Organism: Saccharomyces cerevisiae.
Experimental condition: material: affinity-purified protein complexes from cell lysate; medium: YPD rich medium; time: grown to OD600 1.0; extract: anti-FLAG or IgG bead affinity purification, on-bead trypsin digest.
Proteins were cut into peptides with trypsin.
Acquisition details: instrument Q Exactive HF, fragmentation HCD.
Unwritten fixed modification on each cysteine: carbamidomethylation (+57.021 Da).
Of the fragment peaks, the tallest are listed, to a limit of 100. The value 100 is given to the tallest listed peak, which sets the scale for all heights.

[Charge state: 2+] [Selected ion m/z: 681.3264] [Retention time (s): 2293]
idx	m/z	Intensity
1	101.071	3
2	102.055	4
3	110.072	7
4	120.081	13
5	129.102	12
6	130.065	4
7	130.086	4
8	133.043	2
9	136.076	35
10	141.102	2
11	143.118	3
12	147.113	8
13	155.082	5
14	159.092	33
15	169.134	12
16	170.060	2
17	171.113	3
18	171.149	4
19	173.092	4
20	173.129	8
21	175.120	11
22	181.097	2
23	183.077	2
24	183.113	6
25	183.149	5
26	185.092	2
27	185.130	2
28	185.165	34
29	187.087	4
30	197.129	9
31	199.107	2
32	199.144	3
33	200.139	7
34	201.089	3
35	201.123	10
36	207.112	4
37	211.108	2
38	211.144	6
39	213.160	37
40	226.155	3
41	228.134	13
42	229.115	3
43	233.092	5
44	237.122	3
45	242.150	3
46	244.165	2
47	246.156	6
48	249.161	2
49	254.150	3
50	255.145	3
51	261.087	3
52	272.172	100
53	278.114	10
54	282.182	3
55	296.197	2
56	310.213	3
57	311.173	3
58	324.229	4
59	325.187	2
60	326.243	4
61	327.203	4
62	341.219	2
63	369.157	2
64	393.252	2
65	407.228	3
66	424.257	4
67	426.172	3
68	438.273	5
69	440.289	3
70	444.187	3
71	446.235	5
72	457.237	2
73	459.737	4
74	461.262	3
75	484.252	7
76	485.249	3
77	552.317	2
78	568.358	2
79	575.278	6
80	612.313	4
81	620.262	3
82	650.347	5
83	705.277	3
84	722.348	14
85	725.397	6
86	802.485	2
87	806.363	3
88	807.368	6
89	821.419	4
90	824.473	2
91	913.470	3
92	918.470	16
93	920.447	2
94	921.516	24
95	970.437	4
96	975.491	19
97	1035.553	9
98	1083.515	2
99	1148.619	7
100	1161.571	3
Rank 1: EAWGPVFEAEAR (near certain)
Modified residues: none | Calculated monoisotopic mass: 1360.6412 Da | Intensity explained: 22% | Bond coverage: 9 of 11 | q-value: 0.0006 | From protein: Zuotin (ZUO1, P32527) | Protein positions: 186-197 | Taxon: Saccharomyces cerevisiae | Observed mass: 1360.638 Da | Specificity: one end was not made by the enzyme
What each peak is:
ion	m/z
a(1)+	102.055
F immonium	120.081
W immonium	159.092
a(2)+	173.092
y(1)+	175.120
b(2)-H2O+	183.077
b(2)+	201.089
y(2)+	246.156
internal GPV	254.150
b(3)-H2O+	369.157
b(4)-H2O+	426.172
b(4)+	444.187
y(4)+	446.235
y(8)++	459.737
y(5)+	575.278
y(6)+	722.348
y(7)+	821.419
y(8)+	918.470
y(9)+	975.491
y(10)+	1161.571